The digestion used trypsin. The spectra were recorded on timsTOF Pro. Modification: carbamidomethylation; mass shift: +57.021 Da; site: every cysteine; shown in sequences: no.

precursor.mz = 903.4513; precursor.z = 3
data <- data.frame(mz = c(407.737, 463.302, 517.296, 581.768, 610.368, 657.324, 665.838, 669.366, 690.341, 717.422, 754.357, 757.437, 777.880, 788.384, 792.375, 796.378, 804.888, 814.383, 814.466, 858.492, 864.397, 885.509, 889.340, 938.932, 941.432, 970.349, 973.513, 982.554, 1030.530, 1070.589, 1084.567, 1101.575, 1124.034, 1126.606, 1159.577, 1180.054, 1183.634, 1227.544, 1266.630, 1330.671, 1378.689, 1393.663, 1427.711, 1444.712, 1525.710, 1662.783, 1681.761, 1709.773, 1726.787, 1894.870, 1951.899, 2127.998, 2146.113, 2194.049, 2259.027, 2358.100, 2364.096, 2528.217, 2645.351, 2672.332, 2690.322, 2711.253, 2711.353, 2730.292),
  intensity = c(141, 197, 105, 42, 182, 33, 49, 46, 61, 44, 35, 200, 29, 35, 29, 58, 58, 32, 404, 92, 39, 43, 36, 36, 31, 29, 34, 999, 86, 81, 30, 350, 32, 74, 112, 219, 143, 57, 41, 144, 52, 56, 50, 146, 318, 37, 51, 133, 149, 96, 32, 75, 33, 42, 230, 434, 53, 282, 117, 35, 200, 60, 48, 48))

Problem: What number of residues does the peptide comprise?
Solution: 25 residues long.

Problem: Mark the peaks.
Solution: 517.296 (y4) | 717.422 (y6) | 814.466 (y7) | 407.737 (y7++) | 885.509 (y8) | 982.554 (y9) | 1126.606 (y11) | 1183.634 (y12) | 1330.671 (y13) | 665.838 (y13++) | 1444.712 (y14) | 1951.899 (y19) | 1180.054 (y22++) | 463.302 (b4) | 610.368 (b5) | 757.437 (b6) | 858.492 (b7) | 973.513 (b8) | 1030.530 (b9) | 1101.575 (b10) | 1378.689 (b12) | 1525.710 (b13) | 1726.787 (b16) | 1894.870 (b18) | 657.324 (y13-NH3++) | 754.357 (b13-H2O++) | 1662.783 (b16-CH4SO) | 1709.773 (b16-NH3) | 938.932 (b18-H2O++)

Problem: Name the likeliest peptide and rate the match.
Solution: HVLIFFTDGAYNM(+15.99)GGSPAPTVEQIK, probability 0.99